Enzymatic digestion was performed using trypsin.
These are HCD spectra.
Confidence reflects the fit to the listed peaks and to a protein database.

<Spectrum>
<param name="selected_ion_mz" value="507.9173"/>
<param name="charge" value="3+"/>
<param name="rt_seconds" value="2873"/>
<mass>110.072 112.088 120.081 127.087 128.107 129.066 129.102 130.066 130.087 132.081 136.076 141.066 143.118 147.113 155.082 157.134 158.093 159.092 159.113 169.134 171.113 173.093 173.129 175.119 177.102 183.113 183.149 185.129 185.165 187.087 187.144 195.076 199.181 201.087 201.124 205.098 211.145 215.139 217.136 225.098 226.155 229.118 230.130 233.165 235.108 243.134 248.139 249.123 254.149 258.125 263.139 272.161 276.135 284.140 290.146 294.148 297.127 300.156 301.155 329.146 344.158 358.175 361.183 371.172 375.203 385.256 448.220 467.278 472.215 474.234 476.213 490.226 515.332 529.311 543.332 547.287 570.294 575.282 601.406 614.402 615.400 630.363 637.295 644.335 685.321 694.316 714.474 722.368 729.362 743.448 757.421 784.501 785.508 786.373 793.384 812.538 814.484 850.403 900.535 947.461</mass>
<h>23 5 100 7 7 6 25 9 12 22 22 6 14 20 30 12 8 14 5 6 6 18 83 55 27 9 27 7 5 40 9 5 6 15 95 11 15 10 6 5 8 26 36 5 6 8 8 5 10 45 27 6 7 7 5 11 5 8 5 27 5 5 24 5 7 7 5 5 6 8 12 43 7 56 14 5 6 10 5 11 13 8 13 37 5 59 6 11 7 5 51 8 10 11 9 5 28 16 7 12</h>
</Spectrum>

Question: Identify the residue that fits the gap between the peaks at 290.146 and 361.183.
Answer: The observed gap, 71.037, agrees with the residue mass of alanine (A), 71.037.

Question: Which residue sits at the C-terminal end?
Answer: It is arginine (R).

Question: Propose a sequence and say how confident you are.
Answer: AEQFVPGVGFEADR, 99%

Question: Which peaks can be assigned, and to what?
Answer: imm. R-NH3 at 112.088; imm. F at 120.081; y1-NH3+ at 158.093; a2+ at 173.093; y1+ at 175.119; b2+ at 201.087; VPG internal at 254.149; y2+ at 290.146; b3+ at 329.146; y3-NH3+ at 344.158; y3+ at 361.183; QFV internal at 375.203; a4+ at 448.220; y4-H2O+ at 472.215; y9++ at 474.234; b4+ at 476.213; y4+ at 490.226; a5+ at 547.287; b5+ at 575.282; y5+ at 637.295; y6+ at 694.316; b7+ at 729.362; y7+ at 793.384; y8+ at 850.403; y9+ at 947.461